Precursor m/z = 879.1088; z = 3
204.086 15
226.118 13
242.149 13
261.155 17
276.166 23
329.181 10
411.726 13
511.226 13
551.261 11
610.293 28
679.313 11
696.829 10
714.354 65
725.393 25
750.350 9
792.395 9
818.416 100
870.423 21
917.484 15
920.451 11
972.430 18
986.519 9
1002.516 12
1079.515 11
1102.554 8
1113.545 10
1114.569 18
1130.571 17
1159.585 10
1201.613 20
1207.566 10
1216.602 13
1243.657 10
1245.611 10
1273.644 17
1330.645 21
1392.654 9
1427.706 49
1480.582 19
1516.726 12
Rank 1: ADLQNHLDTAQNALQDKQQELNK - 0.90
Mods: none
Elemental formula: C109H179N35O41
Monoisotopic mass: 2634.2998 Da
Explained intensity: 23%
Residues whose order the peaks leave open: A1-H6, D8-A10, N12-A13, D16-L21, N22-K23
Interpreted peaks: 261.155 is y2; 679.313 is b6; 696.829 is b13++; 792.395 is b7; 1002.516 is y8; 1079.515 is b10; 1113.545 is y9-NH3; 1130.571 is y9; 1159.585 is y20-H2O++; 1207.566 is b11; 1216.602 is y21-NH3++; 1243.657 is y10; 1273.644 is y22-H2O++; 1392.654 is b13

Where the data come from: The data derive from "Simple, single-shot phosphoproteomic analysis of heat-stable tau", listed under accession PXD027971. The study covers Macaca mulatta and Rattus norvegicus. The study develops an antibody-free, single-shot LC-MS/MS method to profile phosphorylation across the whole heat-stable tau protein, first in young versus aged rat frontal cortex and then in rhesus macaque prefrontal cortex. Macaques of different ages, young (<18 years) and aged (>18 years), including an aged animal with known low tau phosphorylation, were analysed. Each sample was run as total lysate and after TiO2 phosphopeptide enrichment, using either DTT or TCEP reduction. Recorded for this sample: material: dorsolateral prefrontal cortex; time: 25.3 years of age; age group: aged; extract: heat-stable fraction, total lysate (unenriched). The digest was prepared with trypsin. Spectra were acquired on Q Exactive.